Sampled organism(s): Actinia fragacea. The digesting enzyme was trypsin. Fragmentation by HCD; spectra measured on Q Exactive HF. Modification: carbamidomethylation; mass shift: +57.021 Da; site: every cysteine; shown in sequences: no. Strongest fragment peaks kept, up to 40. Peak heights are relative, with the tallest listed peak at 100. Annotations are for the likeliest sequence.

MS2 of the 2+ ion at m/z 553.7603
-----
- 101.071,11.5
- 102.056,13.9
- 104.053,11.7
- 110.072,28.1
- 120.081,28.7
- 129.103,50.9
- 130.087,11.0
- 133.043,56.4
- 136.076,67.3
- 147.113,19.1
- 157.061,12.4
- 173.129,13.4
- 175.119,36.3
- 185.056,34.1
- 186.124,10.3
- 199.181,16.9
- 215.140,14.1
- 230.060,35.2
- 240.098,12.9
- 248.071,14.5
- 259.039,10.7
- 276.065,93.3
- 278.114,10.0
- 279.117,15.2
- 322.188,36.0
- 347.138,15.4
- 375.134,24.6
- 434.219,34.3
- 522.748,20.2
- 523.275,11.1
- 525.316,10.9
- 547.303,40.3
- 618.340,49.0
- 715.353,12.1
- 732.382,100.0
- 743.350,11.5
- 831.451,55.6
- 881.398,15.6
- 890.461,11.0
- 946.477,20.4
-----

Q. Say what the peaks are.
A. 133.04 a1, 175.12 y1, 248.07 a2, 276.07 b2, 347.14 a3, 375.13 b3, 434.22 y3, 547.30 y4, 618.34 y5, 715.35 y6-NH3, 732.38 y6, 831.45 y7, 946.48 y8

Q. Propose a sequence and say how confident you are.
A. CDVNAICVR - very high, 99%

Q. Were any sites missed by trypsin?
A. There are none.